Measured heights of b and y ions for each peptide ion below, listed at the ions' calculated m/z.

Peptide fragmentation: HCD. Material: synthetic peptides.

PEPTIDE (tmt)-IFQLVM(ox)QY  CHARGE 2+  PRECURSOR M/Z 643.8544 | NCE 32
182.081 0.08 y(1)
310.140 0.13 y(2)
343.254 0.13 b(1)
457.175 0.22 y(3)
490.323 0.16 b(2)
618.381 0.80 b(3)
731.465 1.00 b(4)
830.534 0.92 b(5)
977.569 0.19 b(6)

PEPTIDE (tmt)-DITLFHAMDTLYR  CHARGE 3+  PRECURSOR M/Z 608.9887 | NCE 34
175.119 0.16 y(1)
338.182 0.04 y(2)
345.197 0.08 b(1)
451.266 0.03 y(3)
458.281 0.10 b(2)
478.774 0.53 b(6)^2
503.742 0.46 y(8)^2
514.292 0.29 b(7)^2
552.314 0.38 y(4)
559.329 0.41 b(3)
577.277 0.06 y(9)^2
579.813 0.03 b(8)^2
633.819 0.01 y(10)^2
637.326 0.16 b(9)^2
667.341 0.23 y(5)
672.413 0.83 b(4)
687.850 0.05 b(10)^2
744.392 0.01 b(11)^2
798.381 0.61 y(6)
819.481 1.00 b(5)
869.419 0.94 y(7)
1006.477 0.20 y(8)
1153.546 0.04 y(9)

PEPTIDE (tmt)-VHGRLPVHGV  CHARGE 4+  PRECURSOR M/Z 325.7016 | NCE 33
118.086 0.32 y(1)
175.108 0.23 y(2)
227.145 0.11 b(4)^3
233.652 0.13 b(2)^2
254.648 0.02 y(5)^2
262.163 0.01 b(3)^2
264.840 0.28 b(5)^3
297.190 0.17 b(6)^3
312.167 0.25 y(3)
324.523 0.03 y(9)^3
329.239 0.65 b(1)
330.213 0.05 b(7)^3
340.214 0.68 b(4)^2
375.900 0.01 b(8)^3
389.240 0.02 y(7)^2
396.756 0.57 b(5)^2
411.235 0.03 y(4)
417.751 0.09 y(8)^2
445.282 0.69 b(6)^2
466.298 0.08 b(2)
486.280 0.04 y(9)^2
494.816 1.00 b(7)^2
508.288 0.04 y(5)
679.420 0.01 b(4)

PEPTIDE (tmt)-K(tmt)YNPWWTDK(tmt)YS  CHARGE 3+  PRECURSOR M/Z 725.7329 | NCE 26
106.050 0.01 y(1)
269.113 0.02 y(2)
294.218 0.05 b(1)^2
375.749 0.11 b(2)^2
432.771 0.96 b(3)^2
481.297 0.28 b(4)^2
514.766 0.04 y(6)^2
574.337 1.00 b(5)^2
587.428 0.07 b(1)
626.371 0.37 y(3)
656.332 0.13 y(8)^2
667.377 0.41 b(6)^2
717.900 0.18 b(7)^2
741.398 0.21 y(4)
750.491 0.04 b(2)
775.414 0.26 b(8)^2
842.446 0.45 y(5)
864.534 0.18 b(3)
1028.525 0.33 y(6)
1147.666 0.04 b(5)
1214.604 0.03 y(7)
1311.657 0.07 y(8)

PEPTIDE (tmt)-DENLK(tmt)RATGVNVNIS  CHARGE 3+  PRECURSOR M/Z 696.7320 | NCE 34
106.050 0.03 y(1)
219.134 0.17 y(2)
345.197 0.37 b(1)
474.240 0.09 b(2)
529.816 0.06 b(5)^2
588.283 0.06 b(3)
607.867 0.09 b(6)^2
643.385 0.03 b(7)^2
693.909 0.03 b(8)^2
694.415 0.03 y(11)^2
722.420 0.09 b(9)^2
771.954 0.14 b(10)^2
807.978 0.03 y(13)^2
828.975 1.00 b(11)^2
878.510 0.23 b(12)^2
935.531 0.83 b(13)^2

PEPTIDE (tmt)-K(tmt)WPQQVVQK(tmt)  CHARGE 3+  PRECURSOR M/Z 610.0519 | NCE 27
252.671 0.02 y(2)^2
294.218 0.11 b(1)^2
302.205 0.04 y(3)^2
376.276 0.23 y(1)
387.257 0.50 b(2)^2
435.784 0.05 b(3)^2
499.813 0.46 b(4)^2
504.334 0.40 y(2)
528.324 0.23 y(7)^2
563.842 0.84 b(5)^2
587.428 0.10 b(1)
603.403 0.56 y(3)
613.377 1.00 b(6)^2
621.364 0.09 y(8)^2
662.911 0.56 b(7)^2
702.471 0.22 y(4)
726.940 0.14 b(8)^2
773.507 0.09 b(2)
830.530 0.10 y(5)
1055.641 0.10 y(7)

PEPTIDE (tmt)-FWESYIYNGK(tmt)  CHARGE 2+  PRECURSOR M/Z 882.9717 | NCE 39
376.276 0.23 y(1)
377.239 1.00 b(1)
433.297 0.45 y(2)
547.340 0.53 y(3)
563.318 0.38 b(2)
692.361 0.67 b(3)
710.403 0.75 y(4)
779.393 0.51 b(4)
823.488 0.34 y(5)
942.456 0.56 b(5)
986.551 0.17 y(6)
1055.540 0.46 b(6)
1073.583 0.35 y(7)
1202.625 0.18 y(8)
1218.603 0.13 b(7)
1332.646 0.07 b(8)
1388.705 0.20 y(9)

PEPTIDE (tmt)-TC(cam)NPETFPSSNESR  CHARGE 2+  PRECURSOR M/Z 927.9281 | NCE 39
175.119 0.40 y(1)
262.151 0.80 y(2)
331.218 0.52 b(1)
388.680 0.01 y(7)^2
391.194 0.09 y(3)
491.249 0.51 b(2)
505.237 0.09 y(4)
592.269 0.12 y(5)
605.291 1.00 b(3)
679.301 0.06 y(6)
702.344 0.07 b(4)
776.353 0.61 y(7)
831.387 0.43 b(5)
923.422 0.25 y(8)
932.435 0.44 b(6)
1024.469 0.37 y(9)
1079.503 0.28 b(7)
1153.512 0.08 y(10)
1250.565 0.66 y(11)
1263.588 0.04 b(9)
1364.608 0.12 y(12)
1524.638 0.12 y(13)
1593.705 0.01 b(12)

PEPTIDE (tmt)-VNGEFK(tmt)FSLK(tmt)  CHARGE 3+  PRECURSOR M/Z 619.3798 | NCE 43
329.239 0.64 b(1)
376.276 1.00 y(1)
443.282 0.32 b(2)
489.360 0.30 y(2)
500.303 0.13 b(3)
540.863 0.07 y(5)^2
567.340 0.21 b(6)^2
576.392 0.46 y(3)
614.397 0.19 y(6)^2
629.346 0.43 b(4)
640.874 0.10 b(7)^2
678.918 0.03 y(7)^2
684.390 0.15 b(8)^2
707.429 0.12 y(8)^2
723.460 0.40 y(4)
740.932 0.04 b(9)^2
764.450 0.25 y(9)^2
776.414 0.17 b(5)

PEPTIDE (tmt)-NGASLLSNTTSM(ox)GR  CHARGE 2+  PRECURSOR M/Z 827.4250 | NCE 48
175.119 0.52 y(1)
232.140 0.45 y(2)
344.213 0.48 b(1)
401.235 0.44 b(2)
472.272 0.52 b(3)
559.304 1.00 b(4)
672.388 0.76 b(5)
785.472 0.32 b(6)
872.504 0.14 b(7)
986.547 0.08 b(8)

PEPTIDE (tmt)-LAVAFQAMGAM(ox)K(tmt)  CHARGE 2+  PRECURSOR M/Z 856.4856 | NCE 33
343.254 0.71 b(1)
376.276 0.37 y(1)
414.291 0.92 b(2)
513.360 1.00 b(3)
523.311 0.11 y(2)
584.397 0.78 b(4)
594.348 0.06 y(3)
651.370 0.23 y(4)
731.465 0.38 b(5)
782.410 0.20 y(5)
853.447 0.18 y(6)
859.524 0.45 b(6)
930.561 0.34 b(7)
981.506 0.13 y(7)
1061.602 0.21 b(8)
1118.623 0.10 b(9)
1128.574 0.18 y(8)
1189.660 0.12 b(10)
1199.611 0.20 y(9)
1298.680 0.07 y(10)
1336.695 0.03 b(11)
1369.717 0.09 y(11)

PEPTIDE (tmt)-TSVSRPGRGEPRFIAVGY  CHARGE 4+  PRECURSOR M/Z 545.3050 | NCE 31
182.081 0.87 y(1)
239.103 0.87 y(2)
331.218 0.02 b(1)
338.171 0.05 y(3)
357.547 0.14 b(8)^3
376.554 0.04 b(9)^3
380.729 0.27 b(5)^2
418.250 0.09 b(2)
419.568 0.92 b(10)^3
503.953 0.07 b(12)^3
517.318 0.06 b(3)
535.817 0.03 b(8)^2
552.976 0.05 b(13)^3
590.671 0.14 b(14)^3
604.350 0.05 b(4)
614.350 0.78 b(15)^3
616.667 0.04 y(17)^3
628.849 0.12 b(10)^2
647.372 0.81 b(16)^3
666.380 1.00 b(17)^3
669.361 0.03 y(6)
709.881 0.27 y(13)^2
922.515 0.23 y(8)